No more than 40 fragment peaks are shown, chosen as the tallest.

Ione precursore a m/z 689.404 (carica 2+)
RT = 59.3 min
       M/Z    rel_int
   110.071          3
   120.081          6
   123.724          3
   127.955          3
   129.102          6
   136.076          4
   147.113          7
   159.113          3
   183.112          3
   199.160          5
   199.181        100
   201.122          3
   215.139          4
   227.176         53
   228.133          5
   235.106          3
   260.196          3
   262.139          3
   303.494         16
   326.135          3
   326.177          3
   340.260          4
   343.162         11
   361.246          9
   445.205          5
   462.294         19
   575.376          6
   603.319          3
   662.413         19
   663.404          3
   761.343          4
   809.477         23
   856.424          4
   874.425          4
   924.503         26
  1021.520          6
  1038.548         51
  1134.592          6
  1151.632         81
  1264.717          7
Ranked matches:
1. IILNDFSLTTLK | very high, 99%
Modifications: none
Share of listed intensity explained: 86%
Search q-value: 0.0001
Source protein: RNA-directed DNA polymerase (ORF, Q94885)
Taxon: Drosophila melanogaster
Precursor neutral mass: 1376.793 Da
Order not fixed by the main ion series: none
Annotated peaks: 120.08 immonium F, 129.10 y1-H2O, 147.11 y1, 183.11 int SL-H2O, 199.18 a2, 201.12 int SL, 215.14 int LT, 227.18 b2, 228.13 int LN, 235.11 int FS, 260.20 y2, 340.26 b3, 343.16 int LND, 361.25 y3, 462.29 y4, 575.38 y5, 662.41 y6, 809.48 y7, 924.50 y8, 1021.52 y9-NH3, 1038.55 y9, 1151.63 y10, 1264.72 y11

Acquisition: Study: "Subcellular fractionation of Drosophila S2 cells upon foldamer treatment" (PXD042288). The sample derives from Drosophila melanogaster. Experimental condition: material: cultured cells; medium: Schneider's Drosophila medium; time: 48 h. Digestion was done with trypsin. Data were collected with HCD fragmentation on Q Exactive HF.